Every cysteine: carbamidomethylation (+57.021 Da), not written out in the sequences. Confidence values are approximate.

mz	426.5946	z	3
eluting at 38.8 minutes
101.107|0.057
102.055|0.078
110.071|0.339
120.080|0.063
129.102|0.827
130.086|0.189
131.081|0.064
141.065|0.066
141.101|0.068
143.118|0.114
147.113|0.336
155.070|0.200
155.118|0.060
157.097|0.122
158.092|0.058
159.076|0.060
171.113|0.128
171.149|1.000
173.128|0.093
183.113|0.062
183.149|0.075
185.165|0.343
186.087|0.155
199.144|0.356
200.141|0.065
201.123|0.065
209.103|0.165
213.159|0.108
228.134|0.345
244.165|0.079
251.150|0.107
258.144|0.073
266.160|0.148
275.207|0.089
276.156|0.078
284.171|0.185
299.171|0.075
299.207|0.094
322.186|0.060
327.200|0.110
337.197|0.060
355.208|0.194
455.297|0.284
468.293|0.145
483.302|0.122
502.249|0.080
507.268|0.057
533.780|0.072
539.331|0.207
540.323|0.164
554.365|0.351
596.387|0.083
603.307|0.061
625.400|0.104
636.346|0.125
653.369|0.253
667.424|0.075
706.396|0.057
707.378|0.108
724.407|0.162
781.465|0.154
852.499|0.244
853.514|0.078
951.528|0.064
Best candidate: KVVAGVANALAHK, probability 99%
Modified residues: none; Elemental formula: C57H100N18O15; Monoisotopic mass: 1276.7616 Da; Precursor error: +0.3 ppm; Matched intensity: 48%; Bonds covered: 9 of 12; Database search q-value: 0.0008; Measured neutral mass: 1276.762 Da
Fragment ions:
101.107	a1
110.071	H immonium
129.102	y1-H2O
130.086	y1-NH3
147.113	y1
155.118	b3-H2O++
228.134	internal-VAG
266.160	y2-H2O
284.171	y2
299.171	internal-NAL
322.186	internal-LAH
327.200	internal-VVAG
337.197	y3-H2O
355.208	y3
455.297	b5
468.293	y4
539.331	y5
554.365	b6
625.400	b7
636.346	y6-NH3
653.369	y6
707.378	y7-NH3
724.407	y7
951.528	y10

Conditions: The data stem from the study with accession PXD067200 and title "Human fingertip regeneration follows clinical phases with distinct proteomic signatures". Sampled organism(s): Homo sapiens. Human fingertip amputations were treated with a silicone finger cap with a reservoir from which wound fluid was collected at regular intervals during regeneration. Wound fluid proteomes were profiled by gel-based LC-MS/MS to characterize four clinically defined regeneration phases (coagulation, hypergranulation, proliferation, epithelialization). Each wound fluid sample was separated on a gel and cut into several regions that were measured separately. The sample: material: wound fluid; clinical group: fingertip amputation wound; treatment: silicone finger cap. The peptides result from digestion with trypsin. For these measurements the instrument was Q Exactive HF.